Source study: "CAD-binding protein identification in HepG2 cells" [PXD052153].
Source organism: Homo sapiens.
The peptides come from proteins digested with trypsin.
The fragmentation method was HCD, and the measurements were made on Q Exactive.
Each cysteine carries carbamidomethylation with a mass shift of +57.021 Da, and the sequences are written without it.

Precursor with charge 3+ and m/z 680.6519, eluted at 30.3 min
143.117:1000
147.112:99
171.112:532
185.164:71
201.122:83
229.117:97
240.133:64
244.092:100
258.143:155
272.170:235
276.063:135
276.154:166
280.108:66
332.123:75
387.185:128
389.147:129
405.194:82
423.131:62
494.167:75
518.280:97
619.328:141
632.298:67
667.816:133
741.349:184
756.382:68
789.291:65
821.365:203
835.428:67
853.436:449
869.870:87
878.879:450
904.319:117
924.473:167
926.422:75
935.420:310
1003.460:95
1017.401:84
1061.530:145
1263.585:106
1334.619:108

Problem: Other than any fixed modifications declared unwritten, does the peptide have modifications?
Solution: No modifications to list.

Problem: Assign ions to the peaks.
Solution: 143.117 is a2, 147.112 is y1, 171.112 is b2, 201.122 is internal ID-CO, 229.117 is internal ID, 258.143 is y2-H2O, 276.063 is internal DC, 276.154 is y2, 387.185 is y3-H2O, 389.147 is internal IDC, 405.194 is y3, 423.131 is internal DCF, 494.167 is internal DCFA, 518.280 is y4, 619.328 is y5, 632.298 is y11 2+, 667.816 is y12 2+, 741.349 is y13 2+, 756.382 is y6, 821.365 is y14 2+, 835.428 is y7-H2O, 853.436 is y7, 869.870 is y15-H2O 2+, 878.879 is y15 2+, 924.473 is y8, 926.422 is y16-H2O 2+, 935.420 is y16 2+, 1061.530 is y9, 1263.585 is y11, 1334.619 is y12

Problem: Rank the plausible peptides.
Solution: AVIDCFASDHAPHTLEEK, 99%

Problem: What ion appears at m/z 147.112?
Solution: Assignment for m/z 147.112: y1, i.e. the last residue (K), charge 1+.

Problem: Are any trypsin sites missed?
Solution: No, none.

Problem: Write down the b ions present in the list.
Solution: b2.